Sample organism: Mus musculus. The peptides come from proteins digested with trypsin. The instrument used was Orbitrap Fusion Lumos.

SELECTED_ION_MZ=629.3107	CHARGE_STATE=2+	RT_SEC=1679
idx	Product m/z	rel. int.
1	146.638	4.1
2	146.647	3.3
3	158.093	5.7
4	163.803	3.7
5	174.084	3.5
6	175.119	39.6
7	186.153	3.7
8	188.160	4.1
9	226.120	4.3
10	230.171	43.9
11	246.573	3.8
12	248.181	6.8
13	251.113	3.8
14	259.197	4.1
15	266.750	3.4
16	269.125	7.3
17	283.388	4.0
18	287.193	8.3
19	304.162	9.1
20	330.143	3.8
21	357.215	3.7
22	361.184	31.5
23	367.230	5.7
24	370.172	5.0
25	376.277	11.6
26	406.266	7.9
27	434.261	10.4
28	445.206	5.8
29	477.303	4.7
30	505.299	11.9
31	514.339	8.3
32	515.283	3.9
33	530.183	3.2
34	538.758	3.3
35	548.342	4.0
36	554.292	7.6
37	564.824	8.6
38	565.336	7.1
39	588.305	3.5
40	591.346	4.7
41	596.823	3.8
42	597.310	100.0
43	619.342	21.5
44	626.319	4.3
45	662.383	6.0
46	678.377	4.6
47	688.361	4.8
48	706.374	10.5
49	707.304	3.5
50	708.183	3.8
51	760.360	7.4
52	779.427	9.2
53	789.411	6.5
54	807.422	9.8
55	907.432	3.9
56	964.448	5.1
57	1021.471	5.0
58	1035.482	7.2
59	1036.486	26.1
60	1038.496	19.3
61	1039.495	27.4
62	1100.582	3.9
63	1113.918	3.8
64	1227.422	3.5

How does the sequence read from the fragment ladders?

Taking the precursor at m/z 629.3107 with its charge of 2+, we get a neutral mass of 1256.607 Da.

b series, read from the N-terminus, beginning at a proton (1.007):
b1 287.193: +286.186 = G with the terminal +229.16
b2 434.261: +147.068 = F
b3 505.299: +71.038 = A
b4 619.342: +114.043 = N
b5 706.374: +87.032 = S
b6 807.422: +101.048 = T
Step from the final b ion to the whole peptide (MH+ - H2O): 432.18 = an unassigned stretch

Reading, N- to C-terminus: [TMT6plex]-GFANST[gap 432.18] (unresolved stretches are given as masses).

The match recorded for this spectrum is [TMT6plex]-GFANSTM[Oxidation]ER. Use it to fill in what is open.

M[Oxidation]ER accounts for the 432.18 gap (calc. 432.179).
The whole peptide comes to 1256.602 Da, against 1256.607 measured.

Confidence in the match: 99%
Fragment ions:
158.093: y1-17
175.119: y1
230.171: whole tag
259.197: a1
287.193: b1
304.162: y2
406.266: a2
434.261: b2
477.303: a3
505.299: b3
591.346: a4
597.310: prec-64(2+)
619.342: b4
678.377: a5
688.361: b5-18
706.374: b5
760.360: y7-64
779.427: a6
789.411: b6-18
807.422: b6
907.432: y8-64